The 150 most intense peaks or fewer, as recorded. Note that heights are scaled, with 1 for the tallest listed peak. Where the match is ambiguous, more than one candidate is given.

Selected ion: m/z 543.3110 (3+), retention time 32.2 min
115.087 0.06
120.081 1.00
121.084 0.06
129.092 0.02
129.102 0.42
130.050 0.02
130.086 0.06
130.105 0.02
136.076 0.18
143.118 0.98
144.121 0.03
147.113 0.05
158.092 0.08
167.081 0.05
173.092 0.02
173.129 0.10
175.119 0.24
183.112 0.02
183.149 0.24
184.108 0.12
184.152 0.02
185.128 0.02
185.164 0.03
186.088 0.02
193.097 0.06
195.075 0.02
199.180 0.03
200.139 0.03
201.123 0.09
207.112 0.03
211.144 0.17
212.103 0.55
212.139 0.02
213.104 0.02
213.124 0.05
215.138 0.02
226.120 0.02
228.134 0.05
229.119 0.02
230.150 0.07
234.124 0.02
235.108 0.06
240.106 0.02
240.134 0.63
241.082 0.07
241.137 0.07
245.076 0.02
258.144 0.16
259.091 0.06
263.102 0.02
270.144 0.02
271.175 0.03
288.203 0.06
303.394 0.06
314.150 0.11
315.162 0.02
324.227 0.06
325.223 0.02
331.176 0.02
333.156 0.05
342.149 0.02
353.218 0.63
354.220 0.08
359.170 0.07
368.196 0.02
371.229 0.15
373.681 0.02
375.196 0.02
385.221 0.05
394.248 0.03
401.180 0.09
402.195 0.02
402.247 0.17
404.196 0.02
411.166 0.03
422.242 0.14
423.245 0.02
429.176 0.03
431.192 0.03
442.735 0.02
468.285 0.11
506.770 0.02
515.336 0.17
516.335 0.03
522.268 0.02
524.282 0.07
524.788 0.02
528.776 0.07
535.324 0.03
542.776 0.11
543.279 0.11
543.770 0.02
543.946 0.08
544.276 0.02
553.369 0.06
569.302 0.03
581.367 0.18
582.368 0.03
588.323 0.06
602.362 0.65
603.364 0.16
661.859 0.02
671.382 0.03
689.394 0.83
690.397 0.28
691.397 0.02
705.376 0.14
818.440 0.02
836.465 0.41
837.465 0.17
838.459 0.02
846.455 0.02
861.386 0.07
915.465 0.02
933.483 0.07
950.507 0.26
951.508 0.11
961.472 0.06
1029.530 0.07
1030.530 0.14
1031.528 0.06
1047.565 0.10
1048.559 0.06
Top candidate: (+57.02)-ISLPLPNFSSLNLR (moderate)
Measured neutral mass: 1626.911 Da
Labelled peaks:
120.08 → imm(F)
121.08 → imm(F) isotope
143.12 → a(1)
144.12 → a(1) isotope
158.09 → y(1)-NH3
173.13 → int. SL-CO
175.12 → y(1)
183.11 → int. SL-H2O
183.15 → int. LP-CO
184.11 → int. PN-CO
184.15 → int. LP-CO isotope
200.14 → int. LN-CO
201.12 → int. SL
207.11 → int. FS-CO
211.14 → int. LP
212.10 → int. PN
213.10 → int. PN isotope
228.13 → int. LN
230.15 → a(2)
235.11 → int. FS
240.13 → b(2)-H2O
241.14 → b(2)-H2O isotope
258.14 → b(2)
271.18 → y(2)-NH3
288.20 → y(2)
324.23 → int. LPL
353.22 → b(3)-H2O
354.22 → b(3)-H2O isotope
359.17 → int. PNF
371.23 → b(3)
385.22 → y(3)-NH3
402.20 → int. SSLN
402.25 → y(3)
422.24 → int. PLPN
423.25 → int. PLPN isotope
468.29 → b(4)
515.34 → y(4)
516.34 → y(4) isotope
524.28 → y(9) 2+
524.79 → y(9) 2+ isotope
553.37 → a(5)
581.37 → b(5)
582.37 → b(5) isotope
602.36 → y(5)
603.36 → y(5) isotope
671.38 → y(6)-H2O
689.39 → y(6)
690.40 → y(6) isotope
691.40 → y(6) 2nd isotope
836.47 → y(7)
837.47 → y(7) isotope
933.48 → y(8)-NH3
950.51 → y(8)
951.51 → y(8) isotope
1030.53 → y(9)-NH3
1031.53 → y(9)-NH3 isotope
1047.57 → y(9)
1048.56 → y(9) isotope

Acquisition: The analysed material came from Homo sapiens. Sample details: material: cell-derived xenograft tumor; extract: HA-agarose immunoprecipitate, tryptic digest. Enzymatic digestion was performed using trypsin. Fragmentation by HCD; spectra measured on Q Exactive HF.